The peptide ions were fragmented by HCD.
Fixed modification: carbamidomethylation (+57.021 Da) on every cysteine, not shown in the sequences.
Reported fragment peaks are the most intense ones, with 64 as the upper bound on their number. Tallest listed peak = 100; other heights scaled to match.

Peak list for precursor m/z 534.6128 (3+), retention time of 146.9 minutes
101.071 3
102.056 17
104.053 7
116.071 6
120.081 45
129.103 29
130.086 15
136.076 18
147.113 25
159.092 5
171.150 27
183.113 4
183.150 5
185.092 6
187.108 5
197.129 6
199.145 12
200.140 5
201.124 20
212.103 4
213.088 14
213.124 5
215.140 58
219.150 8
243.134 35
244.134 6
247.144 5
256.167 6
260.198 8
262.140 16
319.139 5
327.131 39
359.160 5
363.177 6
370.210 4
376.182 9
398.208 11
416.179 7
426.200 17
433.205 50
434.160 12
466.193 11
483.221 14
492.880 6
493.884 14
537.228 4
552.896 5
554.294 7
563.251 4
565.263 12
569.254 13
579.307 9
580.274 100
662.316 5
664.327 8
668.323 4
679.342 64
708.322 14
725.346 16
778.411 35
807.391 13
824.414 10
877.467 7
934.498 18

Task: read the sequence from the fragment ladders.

Given a precursor m/z of 534.6128 and a charge of 3+, the neutral mass equals 1600.817 Da.

y ions in order from the C-terminus, measured from water plus a proton (19.018):
y1 147.113: +128.095 = K
y2 262.140: +115.027 = D
y3 376.182: +114.042 = N
y4 433.205: +57.023 = G
y5 580.274: +147.069 = F
y6 679.342: +99.068 = V
y7 778.411: +99.069 = V
y8 877.467: +99.056 = V
y9 934.498: +57.031 = G
Delta mass, final y ion to intact peptide (MH+): 667.33 = a stretch of undetermined residues

Series: b; read from: N-terminus; start: a proton (1.007):
b2 243.134: +242.127 = a gap consistent with E + L/I, or K + N
b ion 569.254: +326.120 = tentatively Y + Y
b ion 668.323: +99.069 = V
b ion 725.346: +57.023 = G
b ion 824.414: +99.068 = V

Combined: <242.127><326.120>VGVVVFGNDK. These steps give only the mass of each gap.

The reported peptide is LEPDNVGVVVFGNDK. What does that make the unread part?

LE weighs 242.127, for the gap of 242.127.
PDN weighs 326.123, for the gap of 326.120.
Calculated mass 1600.810 Da; observed 1600.817 Da.

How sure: very high
Annotated peaks:
147.113: y1
262.140: y2
376.182: y3
433.205: y4
580.274: y5
679.342: y6
778.411: y7
877.467: y8
934.498: y9
243.134: b2
569.254: b5
668.323: b6
725.346: b7
824.414: b8
129.103: y1-H2O
130.086: y1-NH3
359.160: y3-NH3
416.179: y4-NH3
563.251: y5-NH3
662.316: y6-NH3
708.322: b7-NH3
807.391: b8-NH3
215.140: a2
171.150: internal-VV-CO
185.092: internal-PD-CO
199.145: internal-VV
213.088: internal-PD
219.150: internal-VF-CO
247.144: internal-VF
256.167: internal-VGV
319.139: internal-FGN
327.131: internal-PDN
370.210: internal-NVGV
426.200: internal-PDNV
483.221: internal-PDNVG
102.056: imm(E)
120.081: imm(F)